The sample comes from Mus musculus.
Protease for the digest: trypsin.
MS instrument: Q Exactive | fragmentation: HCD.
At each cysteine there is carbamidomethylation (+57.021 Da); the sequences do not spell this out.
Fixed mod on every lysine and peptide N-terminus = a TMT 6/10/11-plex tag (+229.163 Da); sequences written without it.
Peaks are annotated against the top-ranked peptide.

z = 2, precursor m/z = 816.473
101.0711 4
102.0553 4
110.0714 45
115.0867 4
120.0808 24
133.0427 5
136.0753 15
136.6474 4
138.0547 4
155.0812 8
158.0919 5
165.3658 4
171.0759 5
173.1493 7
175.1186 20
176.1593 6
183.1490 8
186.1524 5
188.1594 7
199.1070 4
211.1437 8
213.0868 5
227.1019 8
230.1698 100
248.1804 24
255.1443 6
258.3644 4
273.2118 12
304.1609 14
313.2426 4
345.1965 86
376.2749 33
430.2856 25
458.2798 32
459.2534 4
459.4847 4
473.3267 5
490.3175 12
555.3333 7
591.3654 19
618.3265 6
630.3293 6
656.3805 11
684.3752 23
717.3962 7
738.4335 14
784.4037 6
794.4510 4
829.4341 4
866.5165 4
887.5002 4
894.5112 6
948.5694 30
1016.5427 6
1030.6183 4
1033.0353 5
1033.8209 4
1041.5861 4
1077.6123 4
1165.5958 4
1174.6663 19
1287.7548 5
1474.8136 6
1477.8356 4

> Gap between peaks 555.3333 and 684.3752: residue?
The gap comes to 129.0419. The residue that fits is glutamate (E), residue mass 129.0426.

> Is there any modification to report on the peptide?
Negative.

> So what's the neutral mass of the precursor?
It is 1630.931 Da, since (m/z − 1.00728) × 2 gives that value.

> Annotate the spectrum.
376.2749: y1
490.3175: y2
591.3654: y3
738.4335: y4
948.5694: y6
1077.6123: y7
1174.6663: y8
1287.7548: y9
345.1965: b1
458.2798: b2
555.3333: b3
684.3752: b4
894.5112: b6
1041.5861: b7
430.2856: a2
656.3805: a4
866.5165: a6
183.1490: int. LP-CO
199.1070: int. PE-CO
211.1437: int. LP
227.1019: int. PE
102.0553: imm(E)
120.0808: imm(F)
230.1698: intact tag

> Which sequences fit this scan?
DLPEPLFTNK
Confidence: firm, 99%
Other candidates: n/a

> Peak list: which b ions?
b1, b2, b3, b4, b6 and b7.